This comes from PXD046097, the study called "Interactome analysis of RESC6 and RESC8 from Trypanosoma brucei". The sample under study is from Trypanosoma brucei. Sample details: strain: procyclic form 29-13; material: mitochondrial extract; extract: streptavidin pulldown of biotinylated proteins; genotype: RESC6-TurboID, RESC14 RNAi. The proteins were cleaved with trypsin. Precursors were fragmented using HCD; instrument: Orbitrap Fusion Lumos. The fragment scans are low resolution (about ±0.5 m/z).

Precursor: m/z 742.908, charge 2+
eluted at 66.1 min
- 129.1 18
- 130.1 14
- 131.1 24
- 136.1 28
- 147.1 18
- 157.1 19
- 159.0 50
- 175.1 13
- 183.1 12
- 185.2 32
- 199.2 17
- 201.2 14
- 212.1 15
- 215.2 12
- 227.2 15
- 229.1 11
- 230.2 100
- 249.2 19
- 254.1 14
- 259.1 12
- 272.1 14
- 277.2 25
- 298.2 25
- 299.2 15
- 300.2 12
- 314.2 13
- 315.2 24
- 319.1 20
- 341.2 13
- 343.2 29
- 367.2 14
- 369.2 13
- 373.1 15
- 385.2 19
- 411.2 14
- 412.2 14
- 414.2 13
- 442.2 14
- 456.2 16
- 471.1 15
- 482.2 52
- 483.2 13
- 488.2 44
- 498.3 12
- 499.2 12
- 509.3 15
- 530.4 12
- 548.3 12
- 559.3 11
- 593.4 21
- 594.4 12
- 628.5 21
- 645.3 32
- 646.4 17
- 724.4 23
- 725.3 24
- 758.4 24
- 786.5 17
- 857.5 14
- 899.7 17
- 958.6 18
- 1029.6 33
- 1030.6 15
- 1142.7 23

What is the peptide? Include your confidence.
SAALLATVLYYGDK
Conf.: 0.99
Could also be: nothing close

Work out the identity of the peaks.
147.1 y1; 319.1 y3; 482.2 y4; 645.3 y5; 758.4 y6; 857.5 y7; 958.6 y8; 1029.6 y9; 1142.7 y10; 159.0 b2; 230.2 b3; 343.2 b4; 456.2 b5; 129.1 y1-H2O; 212.1 b3-H2O; 509.3 b6-H2O; 131.1 a2; 315.2 a4; 628.5 b7 or y11++; 136.1 imm. Y; 483.2 y4 isotope; 646.4 y5 isotope; 1030.6 y9 isotope

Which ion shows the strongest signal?
The peak at m/z 230.2 comes from b3, that is, the first 3 residues (SAA), charge 1+.